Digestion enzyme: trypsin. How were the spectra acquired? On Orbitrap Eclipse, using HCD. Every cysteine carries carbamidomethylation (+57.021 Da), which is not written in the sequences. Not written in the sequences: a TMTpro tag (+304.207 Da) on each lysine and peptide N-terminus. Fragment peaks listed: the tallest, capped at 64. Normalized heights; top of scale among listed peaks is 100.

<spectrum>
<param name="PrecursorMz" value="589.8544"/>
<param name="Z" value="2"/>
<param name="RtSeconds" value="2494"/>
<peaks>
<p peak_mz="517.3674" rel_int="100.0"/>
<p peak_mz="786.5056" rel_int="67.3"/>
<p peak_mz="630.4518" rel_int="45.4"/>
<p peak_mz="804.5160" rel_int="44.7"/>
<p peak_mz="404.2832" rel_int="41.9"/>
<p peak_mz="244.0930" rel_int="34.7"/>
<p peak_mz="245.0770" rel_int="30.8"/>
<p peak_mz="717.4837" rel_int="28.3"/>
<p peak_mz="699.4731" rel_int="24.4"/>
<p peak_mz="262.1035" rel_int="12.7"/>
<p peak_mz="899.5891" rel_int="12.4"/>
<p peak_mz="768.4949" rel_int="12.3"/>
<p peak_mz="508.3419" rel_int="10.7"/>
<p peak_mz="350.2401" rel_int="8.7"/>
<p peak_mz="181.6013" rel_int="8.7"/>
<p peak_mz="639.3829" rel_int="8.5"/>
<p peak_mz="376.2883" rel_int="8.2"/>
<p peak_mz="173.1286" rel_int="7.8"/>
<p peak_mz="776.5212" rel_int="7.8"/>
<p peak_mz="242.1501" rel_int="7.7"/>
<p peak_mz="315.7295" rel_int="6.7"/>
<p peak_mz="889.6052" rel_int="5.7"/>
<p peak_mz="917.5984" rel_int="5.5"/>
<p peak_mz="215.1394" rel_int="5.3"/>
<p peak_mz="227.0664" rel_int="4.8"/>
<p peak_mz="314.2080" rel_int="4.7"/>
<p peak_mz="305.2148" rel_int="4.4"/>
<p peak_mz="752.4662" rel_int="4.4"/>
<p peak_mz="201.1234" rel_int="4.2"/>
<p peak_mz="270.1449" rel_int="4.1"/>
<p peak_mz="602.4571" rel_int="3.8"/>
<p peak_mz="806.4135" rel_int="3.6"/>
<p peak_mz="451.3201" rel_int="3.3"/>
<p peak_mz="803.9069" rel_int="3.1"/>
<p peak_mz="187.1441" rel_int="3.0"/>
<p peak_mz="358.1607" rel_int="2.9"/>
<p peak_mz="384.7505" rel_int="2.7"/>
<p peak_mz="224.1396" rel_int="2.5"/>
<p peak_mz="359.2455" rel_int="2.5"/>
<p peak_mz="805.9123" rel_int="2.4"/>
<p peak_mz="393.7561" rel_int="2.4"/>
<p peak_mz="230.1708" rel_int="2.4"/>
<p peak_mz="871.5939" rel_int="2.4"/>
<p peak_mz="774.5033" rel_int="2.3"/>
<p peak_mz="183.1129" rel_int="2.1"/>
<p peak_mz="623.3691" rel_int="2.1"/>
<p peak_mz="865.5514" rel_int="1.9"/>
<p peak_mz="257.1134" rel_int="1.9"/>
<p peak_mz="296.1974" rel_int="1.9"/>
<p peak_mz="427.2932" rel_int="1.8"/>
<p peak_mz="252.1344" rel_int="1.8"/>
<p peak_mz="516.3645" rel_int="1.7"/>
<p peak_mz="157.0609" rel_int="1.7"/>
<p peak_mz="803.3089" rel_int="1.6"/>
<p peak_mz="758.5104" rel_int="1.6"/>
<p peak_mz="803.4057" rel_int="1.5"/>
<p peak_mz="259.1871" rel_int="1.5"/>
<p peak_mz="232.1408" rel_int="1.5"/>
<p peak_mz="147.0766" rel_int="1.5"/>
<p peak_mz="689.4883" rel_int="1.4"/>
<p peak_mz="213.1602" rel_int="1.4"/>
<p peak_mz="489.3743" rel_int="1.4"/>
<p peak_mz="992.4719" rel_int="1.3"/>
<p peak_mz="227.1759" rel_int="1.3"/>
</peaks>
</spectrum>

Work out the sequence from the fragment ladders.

The precursor m/z of 589.8544 at charge 2+ translates to a neutral mass of 1177.694 Da.

b-ion series, N-terminus onward, starting at 1.007 (a proton):
b1 404.2832: +403.2759 = V with the terminal +304.21
b2 517.3674: +113.0842 = L/I
b3 630.4518: +113.0844 = L/I
b4 717.4837: +87.0319 = S
b5 804.5160: +87.0323 = S
b6 917.5984: +113.0824 = L/I
(MH+ - H2O) less the final b ion: 243.09 = possibly D + Q, or E + N, or G + W (order not shown)

These steps get as far as VLLSSL<243.09>, leaving the gaps open. Mass does not tell L from I, so L stands for either.

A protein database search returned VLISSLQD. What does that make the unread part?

- QD: calculated 243.086, observed 243.09
Whole peptide: calculated 1177.688 Da, measured 1177.694.

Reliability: 0.99
Identified fragments: 262.1035 y2; 404.2832 b1; 517.3674 b2; 630.4518 b3; 717.4837 b4; 804.5160 b5; 917.5984 b6; 244.0930 y2-18; 245.0770 y2-17; 358.1607 y3-17; 699.4731 b4-18; 786.5056 b5-18; 899.5891 b6-18; 376.2883 a1; 489.3743 a2; 602.4571 a3; 689.4883 a4; 776.5212 a5; 889.6052 a6; 173.1286 int(IS-28); 183.1129 int(IS-18); 201.1234 int(IS); 227.1759 int(LI); 242.1501 int(LQ); 296.1974 int(LIS-18); 314.2080 int(LIS); 305.2148 cleaved tag